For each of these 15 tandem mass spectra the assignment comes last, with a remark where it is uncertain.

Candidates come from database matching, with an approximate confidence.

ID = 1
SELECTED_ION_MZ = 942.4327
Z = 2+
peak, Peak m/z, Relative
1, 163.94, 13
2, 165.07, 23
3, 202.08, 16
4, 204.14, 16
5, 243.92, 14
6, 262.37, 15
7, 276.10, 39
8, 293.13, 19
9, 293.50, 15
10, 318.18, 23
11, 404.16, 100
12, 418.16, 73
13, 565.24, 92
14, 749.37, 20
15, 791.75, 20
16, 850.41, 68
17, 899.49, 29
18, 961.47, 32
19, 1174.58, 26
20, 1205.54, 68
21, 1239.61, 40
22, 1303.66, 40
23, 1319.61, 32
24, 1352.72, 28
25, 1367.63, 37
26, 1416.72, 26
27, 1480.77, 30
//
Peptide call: unassigned

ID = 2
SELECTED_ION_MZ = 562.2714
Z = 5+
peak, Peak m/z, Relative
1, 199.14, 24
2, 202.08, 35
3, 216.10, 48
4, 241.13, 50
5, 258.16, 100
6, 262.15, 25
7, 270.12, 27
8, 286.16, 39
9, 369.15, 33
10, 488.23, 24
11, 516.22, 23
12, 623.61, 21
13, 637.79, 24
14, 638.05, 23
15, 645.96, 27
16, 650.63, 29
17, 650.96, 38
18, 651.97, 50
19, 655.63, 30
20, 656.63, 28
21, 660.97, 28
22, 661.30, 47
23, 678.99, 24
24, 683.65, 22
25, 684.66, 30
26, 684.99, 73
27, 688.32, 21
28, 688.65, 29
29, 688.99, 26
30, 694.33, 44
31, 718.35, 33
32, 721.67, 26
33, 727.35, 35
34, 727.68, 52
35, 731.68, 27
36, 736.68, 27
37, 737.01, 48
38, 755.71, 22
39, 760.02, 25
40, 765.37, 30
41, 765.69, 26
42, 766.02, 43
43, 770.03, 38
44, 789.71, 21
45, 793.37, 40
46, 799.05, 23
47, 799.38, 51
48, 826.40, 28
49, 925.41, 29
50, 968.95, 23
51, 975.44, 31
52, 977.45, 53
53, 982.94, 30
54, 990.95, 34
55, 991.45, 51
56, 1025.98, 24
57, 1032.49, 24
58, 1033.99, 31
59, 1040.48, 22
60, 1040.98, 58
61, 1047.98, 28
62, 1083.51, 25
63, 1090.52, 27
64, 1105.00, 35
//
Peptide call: none found

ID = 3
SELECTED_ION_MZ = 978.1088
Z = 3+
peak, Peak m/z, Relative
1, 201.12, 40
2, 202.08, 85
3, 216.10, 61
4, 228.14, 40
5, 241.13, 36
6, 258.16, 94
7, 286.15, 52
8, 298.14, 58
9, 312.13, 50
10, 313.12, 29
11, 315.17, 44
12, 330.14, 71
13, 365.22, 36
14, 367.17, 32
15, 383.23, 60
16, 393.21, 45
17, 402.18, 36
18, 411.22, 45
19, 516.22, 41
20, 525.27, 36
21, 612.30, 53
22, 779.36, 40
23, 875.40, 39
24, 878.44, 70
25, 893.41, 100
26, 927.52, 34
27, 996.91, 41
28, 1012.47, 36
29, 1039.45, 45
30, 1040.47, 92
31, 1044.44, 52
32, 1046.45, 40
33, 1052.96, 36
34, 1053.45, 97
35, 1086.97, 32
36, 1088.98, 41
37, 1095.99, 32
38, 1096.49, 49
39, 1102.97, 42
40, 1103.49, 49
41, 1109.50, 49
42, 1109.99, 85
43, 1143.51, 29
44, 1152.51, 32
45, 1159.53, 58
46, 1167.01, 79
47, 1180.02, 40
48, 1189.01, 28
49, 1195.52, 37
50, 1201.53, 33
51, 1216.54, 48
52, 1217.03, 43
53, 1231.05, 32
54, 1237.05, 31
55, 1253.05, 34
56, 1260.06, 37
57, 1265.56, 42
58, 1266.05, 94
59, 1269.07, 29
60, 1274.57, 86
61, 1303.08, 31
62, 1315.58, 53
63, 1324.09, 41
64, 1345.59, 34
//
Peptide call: unassigned

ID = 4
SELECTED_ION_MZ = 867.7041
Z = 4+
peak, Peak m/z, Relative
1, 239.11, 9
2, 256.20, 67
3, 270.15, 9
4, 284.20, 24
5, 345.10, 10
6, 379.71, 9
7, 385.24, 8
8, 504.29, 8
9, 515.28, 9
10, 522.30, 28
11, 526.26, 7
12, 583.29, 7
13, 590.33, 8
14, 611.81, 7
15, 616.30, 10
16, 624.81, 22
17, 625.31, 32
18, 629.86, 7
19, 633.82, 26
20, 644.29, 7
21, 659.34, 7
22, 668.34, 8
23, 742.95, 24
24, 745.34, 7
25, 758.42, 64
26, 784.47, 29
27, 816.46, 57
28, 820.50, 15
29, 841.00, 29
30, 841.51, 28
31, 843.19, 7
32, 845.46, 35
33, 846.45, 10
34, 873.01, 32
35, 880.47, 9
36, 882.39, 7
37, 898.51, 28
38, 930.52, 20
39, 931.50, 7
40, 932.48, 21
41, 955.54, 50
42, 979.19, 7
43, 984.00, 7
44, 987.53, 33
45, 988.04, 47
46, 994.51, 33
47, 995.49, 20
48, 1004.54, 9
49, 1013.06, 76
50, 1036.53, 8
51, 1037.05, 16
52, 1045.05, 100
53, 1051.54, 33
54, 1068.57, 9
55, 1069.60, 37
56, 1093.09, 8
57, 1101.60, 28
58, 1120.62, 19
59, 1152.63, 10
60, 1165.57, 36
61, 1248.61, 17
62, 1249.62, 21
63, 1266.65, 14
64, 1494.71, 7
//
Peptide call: no reliable match

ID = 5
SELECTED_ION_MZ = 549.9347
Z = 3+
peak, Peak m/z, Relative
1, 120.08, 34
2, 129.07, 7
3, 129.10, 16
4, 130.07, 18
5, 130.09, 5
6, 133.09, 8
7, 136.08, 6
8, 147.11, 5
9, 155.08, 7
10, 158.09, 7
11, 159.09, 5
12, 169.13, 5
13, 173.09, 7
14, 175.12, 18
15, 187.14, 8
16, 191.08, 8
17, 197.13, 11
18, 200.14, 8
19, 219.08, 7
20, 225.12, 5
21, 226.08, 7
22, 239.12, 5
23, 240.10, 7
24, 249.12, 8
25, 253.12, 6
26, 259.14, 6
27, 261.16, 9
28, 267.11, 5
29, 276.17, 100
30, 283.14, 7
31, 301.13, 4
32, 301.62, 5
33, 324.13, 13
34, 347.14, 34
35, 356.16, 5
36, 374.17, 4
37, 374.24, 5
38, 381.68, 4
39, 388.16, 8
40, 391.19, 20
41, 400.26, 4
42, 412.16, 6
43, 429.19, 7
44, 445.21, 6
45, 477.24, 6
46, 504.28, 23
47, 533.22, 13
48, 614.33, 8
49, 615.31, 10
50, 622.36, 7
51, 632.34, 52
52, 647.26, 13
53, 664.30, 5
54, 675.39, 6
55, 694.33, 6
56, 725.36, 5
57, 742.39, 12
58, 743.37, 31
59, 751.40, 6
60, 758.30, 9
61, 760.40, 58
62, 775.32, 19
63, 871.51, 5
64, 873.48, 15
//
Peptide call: M[Oxidation]AQWNQLQQLDTR
Match probability: 99%
Bond coverage: 11 of 12
From protein: Signal transducer and activator of transcription 3 (STAT3, P40763)
Position in protein: 1-13
Peak annotations:
m/z 155.08: b2-CH4SO+
m/z 158.09: y1-NH3+
m/z 159.09: imm W
m/z 175.12: y1+
m/z 191.08: a2+
m/z 219.08: b2+
m/z 259.14: y2-NH3+
m/z 276.17: y2+
m/z 283.14: b3-CH4SO+
m/z 301.13: int(WN)
m/z 347.14: b3+
m/z 374.17: y3-NH3+
m/z 391.19: y3+
m/z 429.19: int(QWN)
m/z 477.24: y11+++
m/z 504.28: y4+
m/z 533.22: b4+
m/z 614.33: y5-H2O+
m/z 615.31: y5-NH3+
m/z 632.34: y5+
m/z 647.26: b5+
m/z 742.39: y6-H2O+
m/z 743.37: y6-NH3+
m/z 758.30: b6-NH3+
m/z 760.40: y6+
m/z 775.32: b6+
m/z 873.48: y7+

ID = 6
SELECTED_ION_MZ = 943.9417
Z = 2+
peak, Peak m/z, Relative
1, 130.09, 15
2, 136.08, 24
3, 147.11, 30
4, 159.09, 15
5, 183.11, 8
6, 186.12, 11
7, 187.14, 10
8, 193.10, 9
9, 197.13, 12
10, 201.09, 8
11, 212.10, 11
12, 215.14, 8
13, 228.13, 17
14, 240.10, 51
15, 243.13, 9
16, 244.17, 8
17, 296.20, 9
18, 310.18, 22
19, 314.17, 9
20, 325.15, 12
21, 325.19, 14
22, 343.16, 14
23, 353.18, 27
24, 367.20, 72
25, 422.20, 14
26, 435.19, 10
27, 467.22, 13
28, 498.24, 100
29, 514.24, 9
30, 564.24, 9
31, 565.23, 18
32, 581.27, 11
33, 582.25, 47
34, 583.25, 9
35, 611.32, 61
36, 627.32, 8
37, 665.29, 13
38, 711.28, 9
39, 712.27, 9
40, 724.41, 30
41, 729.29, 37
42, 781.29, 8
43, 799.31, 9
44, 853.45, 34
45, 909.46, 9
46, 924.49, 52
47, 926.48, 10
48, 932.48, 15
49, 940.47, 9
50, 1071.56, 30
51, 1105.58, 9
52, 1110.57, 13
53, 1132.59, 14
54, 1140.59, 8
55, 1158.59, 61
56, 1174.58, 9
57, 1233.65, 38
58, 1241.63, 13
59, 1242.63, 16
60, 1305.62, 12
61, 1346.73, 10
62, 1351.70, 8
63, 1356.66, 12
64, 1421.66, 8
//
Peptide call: [Gln->pyro-Glu]-QQLNN[Deamidated]M[Oxidation]SFAEIIMGYK
Match probability: 75%
Competing matches: [Gln->pyro-Glu]-QQLN[Deamidated]NM[Oxidation]SFAEIIMGYK (10%)
From protein: Signal transducer and activator of transcription 3 (STAT3, P40763)
Position in protein: 643-658
Peak annotations for the first candidate:
m/z 130.09: y1-NH3+
m/z 136.08: imm Y
m/z 147.11: y1+
m/z 201.09: int(AE)
m/z 212.10: a2+
m/z 215.14: int(EI-CO)
m/z 228.13: int(LN)
m/z 240.10: b2+
m/z 243.13: int(EI)
m/z 310.18: y2+
m/z 314.17: int(AEI)
m/z 325.19: a3+
m/z 343.16: int(LNN[Deamidated])
m/z 353.18: b3+
m/z 367.20: y3+
m/z 435.19: int(SFAE)
m/z 467.22: b4+
m/z 498.24: y4+
m/z 564.24: b5-H2O+
m/z 582.25: b5+
m/z 583.25: b5+ isotope
m/z 611.32: y5+
m/z 665.29: b6-CH4SO+
m/z 711.28: b6-H2O+
m/z 712.27: b6-NH3+
m/z 724.41: y6+
m/z 729.29: b6+
m/z 853.45: y7+
m/z 924.49: y8+
m/z 1071.56: y9+
m/z 1140.59: y10-H2O+
m/z 1158.59: y10+
m/z 1241.63: y11-CH4SO+
m/z 1242.63: y11-CH4SO+ isotope
m/z 1305.62: y11+
m/z 1356.66: y12-CH4SO+

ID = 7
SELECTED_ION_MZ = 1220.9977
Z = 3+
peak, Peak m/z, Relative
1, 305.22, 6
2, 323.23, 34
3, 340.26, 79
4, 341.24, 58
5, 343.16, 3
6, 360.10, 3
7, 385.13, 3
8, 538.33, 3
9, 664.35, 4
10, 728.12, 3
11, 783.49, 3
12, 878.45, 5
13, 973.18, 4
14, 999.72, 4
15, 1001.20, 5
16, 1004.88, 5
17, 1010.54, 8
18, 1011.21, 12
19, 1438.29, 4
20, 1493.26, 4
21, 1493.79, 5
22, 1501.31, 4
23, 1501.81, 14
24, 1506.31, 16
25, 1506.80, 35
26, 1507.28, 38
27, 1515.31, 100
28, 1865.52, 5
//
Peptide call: no reliable match

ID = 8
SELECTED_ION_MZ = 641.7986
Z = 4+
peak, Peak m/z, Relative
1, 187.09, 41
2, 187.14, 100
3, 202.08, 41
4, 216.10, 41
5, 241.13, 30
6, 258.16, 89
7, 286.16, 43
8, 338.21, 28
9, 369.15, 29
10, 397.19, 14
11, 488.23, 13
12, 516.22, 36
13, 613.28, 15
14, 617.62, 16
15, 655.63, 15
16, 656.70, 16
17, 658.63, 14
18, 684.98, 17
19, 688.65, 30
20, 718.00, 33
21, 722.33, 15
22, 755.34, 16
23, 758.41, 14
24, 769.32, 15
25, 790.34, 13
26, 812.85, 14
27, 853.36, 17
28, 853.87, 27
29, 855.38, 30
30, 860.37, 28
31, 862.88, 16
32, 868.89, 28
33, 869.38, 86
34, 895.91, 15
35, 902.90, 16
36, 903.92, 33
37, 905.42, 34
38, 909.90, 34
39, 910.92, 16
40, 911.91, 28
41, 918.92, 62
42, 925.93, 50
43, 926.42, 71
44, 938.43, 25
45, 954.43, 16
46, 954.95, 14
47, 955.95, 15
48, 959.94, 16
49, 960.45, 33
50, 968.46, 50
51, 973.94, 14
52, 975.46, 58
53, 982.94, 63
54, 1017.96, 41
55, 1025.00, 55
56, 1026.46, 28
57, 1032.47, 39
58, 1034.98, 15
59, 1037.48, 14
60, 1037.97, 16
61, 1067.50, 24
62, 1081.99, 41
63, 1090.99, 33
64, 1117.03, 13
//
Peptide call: not identified

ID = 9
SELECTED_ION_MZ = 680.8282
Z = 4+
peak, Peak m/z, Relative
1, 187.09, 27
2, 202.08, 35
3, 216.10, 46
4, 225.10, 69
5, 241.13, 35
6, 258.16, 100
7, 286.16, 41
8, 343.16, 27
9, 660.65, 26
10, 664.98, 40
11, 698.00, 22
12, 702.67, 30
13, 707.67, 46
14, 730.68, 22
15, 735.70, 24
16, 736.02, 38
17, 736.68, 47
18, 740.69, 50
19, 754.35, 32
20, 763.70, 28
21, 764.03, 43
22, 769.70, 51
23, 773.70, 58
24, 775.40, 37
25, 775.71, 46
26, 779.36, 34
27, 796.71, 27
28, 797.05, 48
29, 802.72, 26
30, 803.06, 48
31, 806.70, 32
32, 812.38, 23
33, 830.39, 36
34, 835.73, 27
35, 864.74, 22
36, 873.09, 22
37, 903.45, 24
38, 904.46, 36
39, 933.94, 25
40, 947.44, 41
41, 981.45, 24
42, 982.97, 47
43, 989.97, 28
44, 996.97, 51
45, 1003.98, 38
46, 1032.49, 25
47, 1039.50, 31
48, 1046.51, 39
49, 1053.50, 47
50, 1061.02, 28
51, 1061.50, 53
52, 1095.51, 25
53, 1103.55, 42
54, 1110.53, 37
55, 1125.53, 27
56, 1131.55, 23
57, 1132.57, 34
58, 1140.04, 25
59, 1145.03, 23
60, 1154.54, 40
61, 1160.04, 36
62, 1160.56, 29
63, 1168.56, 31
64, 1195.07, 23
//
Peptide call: unassigned

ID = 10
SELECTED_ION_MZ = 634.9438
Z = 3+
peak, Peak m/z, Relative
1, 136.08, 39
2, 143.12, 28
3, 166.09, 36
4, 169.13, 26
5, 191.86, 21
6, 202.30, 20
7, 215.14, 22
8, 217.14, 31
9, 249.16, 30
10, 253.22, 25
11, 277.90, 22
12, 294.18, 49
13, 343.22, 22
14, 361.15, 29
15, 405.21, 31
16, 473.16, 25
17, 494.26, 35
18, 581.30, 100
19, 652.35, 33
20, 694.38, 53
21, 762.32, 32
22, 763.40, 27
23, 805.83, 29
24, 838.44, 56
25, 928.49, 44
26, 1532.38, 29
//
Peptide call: no confident match

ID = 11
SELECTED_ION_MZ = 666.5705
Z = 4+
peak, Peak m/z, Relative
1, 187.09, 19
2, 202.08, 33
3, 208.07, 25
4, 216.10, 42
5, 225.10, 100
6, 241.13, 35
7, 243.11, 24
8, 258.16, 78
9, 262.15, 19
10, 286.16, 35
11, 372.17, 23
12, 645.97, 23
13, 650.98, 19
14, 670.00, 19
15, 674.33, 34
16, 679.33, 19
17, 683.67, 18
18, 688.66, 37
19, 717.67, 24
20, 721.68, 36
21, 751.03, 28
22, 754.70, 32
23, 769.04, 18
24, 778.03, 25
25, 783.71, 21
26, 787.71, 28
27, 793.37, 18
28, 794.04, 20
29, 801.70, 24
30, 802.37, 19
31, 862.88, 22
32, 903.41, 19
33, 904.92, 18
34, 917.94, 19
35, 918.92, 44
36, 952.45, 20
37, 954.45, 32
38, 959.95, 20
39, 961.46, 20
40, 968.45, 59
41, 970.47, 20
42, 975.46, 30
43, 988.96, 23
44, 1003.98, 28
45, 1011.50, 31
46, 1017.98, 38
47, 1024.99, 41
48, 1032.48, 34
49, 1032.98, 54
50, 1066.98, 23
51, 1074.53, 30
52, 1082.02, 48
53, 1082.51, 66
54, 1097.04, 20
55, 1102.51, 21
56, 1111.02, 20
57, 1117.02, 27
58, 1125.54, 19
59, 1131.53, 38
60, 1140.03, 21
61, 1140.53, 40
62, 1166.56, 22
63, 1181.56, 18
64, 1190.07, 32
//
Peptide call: no reliable match

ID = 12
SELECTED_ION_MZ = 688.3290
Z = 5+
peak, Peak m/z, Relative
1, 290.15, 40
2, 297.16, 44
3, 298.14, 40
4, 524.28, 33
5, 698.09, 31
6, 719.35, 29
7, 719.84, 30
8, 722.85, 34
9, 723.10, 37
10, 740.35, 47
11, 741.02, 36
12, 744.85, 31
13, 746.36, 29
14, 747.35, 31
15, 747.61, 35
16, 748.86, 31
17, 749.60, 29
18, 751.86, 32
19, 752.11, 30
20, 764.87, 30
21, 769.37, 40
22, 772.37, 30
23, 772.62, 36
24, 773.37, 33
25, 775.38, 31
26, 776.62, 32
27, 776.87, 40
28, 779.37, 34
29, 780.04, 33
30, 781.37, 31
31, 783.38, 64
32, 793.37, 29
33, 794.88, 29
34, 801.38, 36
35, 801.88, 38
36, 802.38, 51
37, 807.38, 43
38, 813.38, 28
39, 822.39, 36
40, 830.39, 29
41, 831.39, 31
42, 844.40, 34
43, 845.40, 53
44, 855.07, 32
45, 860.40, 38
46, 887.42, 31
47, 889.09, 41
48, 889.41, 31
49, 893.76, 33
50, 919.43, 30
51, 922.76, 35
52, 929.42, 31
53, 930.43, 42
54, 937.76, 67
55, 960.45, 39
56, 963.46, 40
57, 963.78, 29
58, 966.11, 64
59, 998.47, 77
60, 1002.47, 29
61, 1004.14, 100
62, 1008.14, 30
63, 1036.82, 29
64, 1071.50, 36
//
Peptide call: no confident match

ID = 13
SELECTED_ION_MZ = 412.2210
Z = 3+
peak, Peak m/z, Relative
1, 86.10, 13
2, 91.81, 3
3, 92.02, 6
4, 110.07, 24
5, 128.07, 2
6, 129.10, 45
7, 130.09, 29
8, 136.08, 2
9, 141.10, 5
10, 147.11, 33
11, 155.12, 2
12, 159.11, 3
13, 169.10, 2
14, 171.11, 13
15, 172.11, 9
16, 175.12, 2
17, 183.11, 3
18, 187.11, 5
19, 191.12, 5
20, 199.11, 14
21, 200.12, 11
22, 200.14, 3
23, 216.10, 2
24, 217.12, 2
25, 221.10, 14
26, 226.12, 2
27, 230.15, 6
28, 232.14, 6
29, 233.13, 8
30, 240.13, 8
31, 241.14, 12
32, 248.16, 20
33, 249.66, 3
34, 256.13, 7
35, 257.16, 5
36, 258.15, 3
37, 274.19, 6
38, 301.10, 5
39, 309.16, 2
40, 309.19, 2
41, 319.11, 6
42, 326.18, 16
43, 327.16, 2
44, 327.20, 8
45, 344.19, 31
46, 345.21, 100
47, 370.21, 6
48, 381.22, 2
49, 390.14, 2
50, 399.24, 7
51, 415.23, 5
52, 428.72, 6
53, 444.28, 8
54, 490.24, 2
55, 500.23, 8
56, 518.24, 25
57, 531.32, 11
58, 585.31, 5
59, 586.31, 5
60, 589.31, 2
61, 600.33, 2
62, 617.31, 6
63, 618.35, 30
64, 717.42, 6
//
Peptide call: unknown

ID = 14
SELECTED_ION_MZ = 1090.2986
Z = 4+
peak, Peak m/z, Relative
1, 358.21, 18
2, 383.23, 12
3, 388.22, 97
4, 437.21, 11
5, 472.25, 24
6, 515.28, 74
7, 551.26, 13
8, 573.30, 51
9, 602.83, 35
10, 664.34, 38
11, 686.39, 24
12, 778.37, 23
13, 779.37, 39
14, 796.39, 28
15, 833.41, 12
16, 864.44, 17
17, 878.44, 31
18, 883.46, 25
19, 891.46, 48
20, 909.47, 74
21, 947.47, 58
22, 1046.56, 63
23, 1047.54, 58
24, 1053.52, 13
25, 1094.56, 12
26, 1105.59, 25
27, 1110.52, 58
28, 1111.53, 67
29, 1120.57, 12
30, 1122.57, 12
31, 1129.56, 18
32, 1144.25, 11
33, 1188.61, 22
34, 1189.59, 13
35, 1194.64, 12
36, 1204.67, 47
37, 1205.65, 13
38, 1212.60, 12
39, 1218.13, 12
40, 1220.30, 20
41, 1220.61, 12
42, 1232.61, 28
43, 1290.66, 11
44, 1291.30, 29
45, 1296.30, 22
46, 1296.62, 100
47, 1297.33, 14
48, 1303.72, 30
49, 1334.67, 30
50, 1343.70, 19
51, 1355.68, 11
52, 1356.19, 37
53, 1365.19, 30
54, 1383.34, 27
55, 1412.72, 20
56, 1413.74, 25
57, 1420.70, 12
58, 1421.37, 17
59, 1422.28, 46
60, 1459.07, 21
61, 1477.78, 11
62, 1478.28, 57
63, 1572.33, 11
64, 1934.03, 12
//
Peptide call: unidentified

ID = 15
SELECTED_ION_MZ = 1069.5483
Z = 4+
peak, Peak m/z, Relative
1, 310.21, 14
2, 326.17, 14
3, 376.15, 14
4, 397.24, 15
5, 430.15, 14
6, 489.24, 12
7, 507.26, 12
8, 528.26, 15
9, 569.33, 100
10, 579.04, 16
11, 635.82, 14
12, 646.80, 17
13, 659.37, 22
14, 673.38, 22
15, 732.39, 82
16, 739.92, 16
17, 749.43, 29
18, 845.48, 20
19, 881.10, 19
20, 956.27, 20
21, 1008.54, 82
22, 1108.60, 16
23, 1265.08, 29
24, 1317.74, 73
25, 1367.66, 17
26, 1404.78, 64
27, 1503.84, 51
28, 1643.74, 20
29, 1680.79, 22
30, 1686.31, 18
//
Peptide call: no reliable match

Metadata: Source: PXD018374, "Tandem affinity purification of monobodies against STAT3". The sample was taken from Homo sapiens. Tandem affinity purification of tagged monobodies against STAT3 from two human leukemia cell lines to test target specificity. Each lane of the SDS-PAGE gel was cut into 4 slices, giving 16 samples. The design is an affinity-enrichment experiment using two monobodies in Jurkat and K562 cells. Spectra were acquired on Q Exactive.